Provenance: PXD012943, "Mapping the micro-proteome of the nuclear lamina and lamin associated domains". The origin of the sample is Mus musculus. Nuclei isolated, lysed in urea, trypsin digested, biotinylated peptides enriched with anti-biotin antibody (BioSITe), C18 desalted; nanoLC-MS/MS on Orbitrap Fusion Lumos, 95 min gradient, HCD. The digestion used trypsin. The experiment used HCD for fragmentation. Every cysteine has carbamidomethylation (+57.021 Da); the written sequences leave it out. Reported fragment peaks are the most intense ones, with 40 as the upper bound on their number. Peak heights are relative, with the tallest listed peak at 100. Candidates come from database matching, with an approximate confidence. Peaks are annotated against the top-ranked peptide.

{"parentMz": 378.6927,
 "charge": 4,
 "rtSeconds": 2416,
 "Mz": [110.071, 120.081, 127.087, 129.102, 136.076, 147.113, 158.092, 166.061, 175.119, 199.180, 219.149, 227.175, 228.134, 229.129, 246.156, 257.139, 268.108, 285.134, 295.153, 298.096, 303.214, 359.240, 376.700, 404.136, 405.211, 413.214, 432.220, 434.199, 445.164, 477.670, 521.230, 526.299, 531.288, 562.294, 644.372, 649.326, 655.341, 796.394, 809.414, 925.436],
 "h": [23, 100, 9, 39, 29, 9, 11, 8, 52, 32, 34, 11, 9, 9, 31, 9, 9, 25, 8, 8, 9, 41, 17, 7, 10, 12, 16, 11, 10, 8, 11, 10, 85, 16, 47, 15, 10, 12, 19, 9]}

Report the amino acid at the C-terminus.
K = lysine.

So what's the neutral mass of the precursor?
Subtract 1.00728 from the m/z and multiply the result by 4: 1510.742 Da.

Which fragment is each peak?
{"y1": 147.113, "y2": 303.214, "y5": 562.294, "y6": 649.326, "y7": 796.394, "y8": 925.436, "b7++": 432.220, "y1-H2O": 129.102, "a2": 219.149, "int. KEF": 405.211, "imm. F": 120.081}

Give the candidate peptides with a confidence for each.
FVPDKEFSGSDRK
P(correct): 0.99
Close rivals: none found